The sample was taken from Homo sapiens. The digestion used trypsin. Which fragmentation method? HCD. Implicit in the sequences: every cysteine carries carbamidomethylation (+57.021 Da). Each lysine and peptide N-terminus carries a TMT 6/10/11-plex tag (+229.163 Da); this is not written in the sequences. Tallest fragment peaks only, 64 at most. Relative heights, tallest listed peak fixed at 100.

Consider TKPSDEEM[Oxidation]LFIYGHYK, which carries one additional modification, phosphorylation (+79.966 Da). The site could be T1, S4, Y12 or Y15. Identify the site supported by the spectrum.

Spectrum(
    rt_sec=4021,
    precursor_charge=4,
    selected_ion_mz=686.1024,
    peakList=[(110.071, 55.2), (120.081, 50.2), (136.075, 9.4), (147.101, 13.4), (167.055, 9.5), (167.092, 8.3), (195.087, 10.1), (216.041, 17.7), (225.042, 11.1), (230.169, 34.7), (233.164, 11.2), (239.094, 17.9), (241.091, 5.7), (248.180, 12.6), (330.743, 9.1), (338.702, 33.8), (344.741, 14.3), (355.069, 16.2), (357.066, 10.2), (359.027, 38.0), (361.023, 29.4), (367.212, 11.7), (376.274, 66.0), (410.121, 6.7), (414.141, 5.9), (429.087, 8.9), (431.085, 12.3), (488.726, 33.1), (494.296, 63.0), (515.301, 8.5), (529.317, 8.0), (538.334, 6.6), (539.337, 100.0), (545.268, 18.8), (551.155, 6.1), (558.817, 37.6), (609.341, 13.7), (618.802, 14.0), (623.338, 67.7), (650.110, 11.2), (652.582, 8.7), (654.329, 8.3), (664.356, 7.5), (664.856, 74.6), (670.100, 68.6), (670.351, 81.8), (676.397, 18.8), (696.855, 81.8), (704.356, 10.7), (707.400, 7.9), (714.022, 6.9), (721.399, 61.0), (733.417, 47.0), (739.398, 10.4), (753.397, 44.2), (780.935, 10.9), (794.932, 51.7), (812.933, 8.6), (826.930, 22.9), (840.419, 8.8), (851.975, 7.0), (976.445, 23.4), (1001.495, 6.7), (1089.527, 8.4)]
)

The position is Y12, as in TKPSDEEM[Oxidation]LFIY[Phospho]GHYK. The signal assigned to y3++ at 338.702, y2 at 539.337 and y4 at 733.417 is compatible with Y12 and not with Y15. Y12 accounts for b5++ at 494.296, b7++ at 623.338 and b8++ at 696.855, which S4 cannot do. For b5++ at 494.296, b7++ at 623.338 and b8++ at 696.855, Y12 gives a match and placement on T1 gives none.

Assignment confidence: 99%
Assigned peaks:
immonium H: 110.07
immonium F: 120.08
immonium Y: 136.08
internal-GH-CO: 167.09
internal-GH: 195.09
immonium Y(ph): 216.04
cleaved tag: 230.17
y3++: 338.70
b2++: 344.74
y4++: 367.21
y1: 376.27
internal-IY[Phospho]G: 414.14
y5++: 488.73
b5++: 494.30
y2: 539.34
y6++: 545.27
b6++: 558.82
y7++: 618.80
b7++: 623.34
parent-CH4SO++++: 670.10
parent-CH4SO++++ M+1: 670.35
y3: 676.40
b8++: 696.86
y4: 733.42
b9++: 753.40
b10++: 826.93
y5: 976.45
y6: 1089.53